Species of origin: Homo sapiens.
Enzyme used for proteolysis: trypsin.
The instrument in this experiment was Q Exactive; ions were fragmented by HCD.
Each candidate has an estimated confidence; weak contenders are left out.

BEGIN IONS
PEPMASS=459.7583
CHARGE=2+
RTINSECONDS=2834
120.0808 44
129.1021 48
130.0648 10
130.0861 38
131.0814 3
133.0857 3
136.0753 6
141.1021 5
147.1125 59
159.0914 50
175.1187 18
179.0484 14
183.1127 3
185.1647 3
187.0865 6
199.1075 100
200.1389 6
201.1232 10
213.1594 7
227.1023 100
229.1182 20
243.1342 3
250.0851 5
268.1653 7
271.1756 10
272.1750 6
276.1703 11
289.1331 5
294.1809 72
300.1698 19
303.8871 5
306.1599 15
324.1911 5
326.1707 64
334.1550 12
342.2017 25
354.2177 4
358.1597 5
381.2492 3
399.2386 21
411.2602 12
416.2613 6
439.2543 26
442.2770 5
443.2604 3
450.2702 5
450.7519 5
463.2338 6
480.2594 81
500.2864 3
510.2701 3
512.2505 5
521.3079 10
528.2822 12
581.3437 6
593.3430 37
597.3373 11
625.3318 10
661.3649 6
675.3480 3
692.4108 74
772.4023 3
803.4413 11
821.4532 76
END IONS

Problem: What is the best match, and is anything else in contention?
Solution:
* PEVIWFK [firm]

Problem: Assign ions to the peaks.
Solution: y1 147.1125; y2 294.1809; y3 480.2594; y4 593.3430; y5 692.4108; y6 821.4532; b2 227.1023; b3 326.1707; b4 439.2543; b5 625.3318; b6 772.4023; y1-H2O 129.1021; y1-NH3 130.0861; y2-H2O 276.1703; y3-NH3 463.2338; y6-H2O 803.4413; a2 199.1075; a4 411.2602; a5 597.3373; p-H2O^2+ 450.7519; internal VI-CO 185.1647; internal EV-CO 201.1232; internal VI 213.1594; internal EV 229.1182; internal IW-CO 272.1750; internal IW 300.1698; internal WF-CO 306.1599; internal EVI-H2O 324.1911; internal WF 334.1550; internal EVI 342.2017; internal VIW 399.2386; internal EVIW 528.2822; F immonium 120.0808; W immonium 159.0914

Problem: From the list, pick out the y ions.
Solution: y1, y2, y3, y4, y5 and y6.